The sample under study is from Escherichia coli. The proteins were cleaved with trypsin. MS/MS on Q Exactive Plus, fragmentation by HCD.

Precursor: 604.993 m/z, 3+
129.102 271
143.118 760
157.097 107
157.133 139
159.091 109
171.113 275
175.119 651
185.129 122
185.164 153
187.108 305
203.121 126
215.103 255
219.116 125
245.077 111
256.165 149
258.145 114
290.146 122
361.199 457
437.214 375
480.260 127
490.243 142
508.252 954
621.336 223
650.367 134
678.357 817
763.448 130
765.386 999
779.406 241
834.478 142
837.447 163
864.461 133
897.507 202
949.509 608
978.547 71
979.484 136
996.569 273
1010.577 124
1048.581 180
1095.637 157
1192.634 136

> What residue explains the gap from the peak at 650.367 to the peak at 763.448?
Observed difference: 113.081. Matching residue: leucine or isoleucine (L/I). Residue mass: 113.084.

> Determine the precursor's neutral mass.
By the relation M = (m/z − 1.00728) × 3, M is 1811.957 Da.

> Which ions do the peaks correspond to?
175.119 y1 +R, 290.146 y2 +D, 437.214 y3 +F, 508.252 y4 +A, 621.336 y5 +L, 678.357 y6 +G, 765.386 y7 +S, 864.461 y8 +V, 979.484 y9 +D, 490.243 y9(2+), 171.113 b2 +GI, 650.367 b7, 763.448 b8 +L, 834.478 b9 +A, 949.509 b10 +D, 1048.581 b11 +V, 1192.634 b13 +SG, 143.118 a2, 157.133 AL-CO internal, 185.129 AL internal, 187.108 VS internal, 215.103 DV internal, 256.165 ALA internal, 258.145 SGL internal

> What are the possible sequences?
* GIGLTHALADVSGLAFDR (prob. 99%)

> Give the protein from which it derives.
Uncharacterized protein YcbX (ycbX, P75863), residues 17 to 34.

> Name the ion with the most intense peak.
The peak at m/z 765.386 comes from y7, that is, the last 7 residues (SGLAFDR), charge 1+.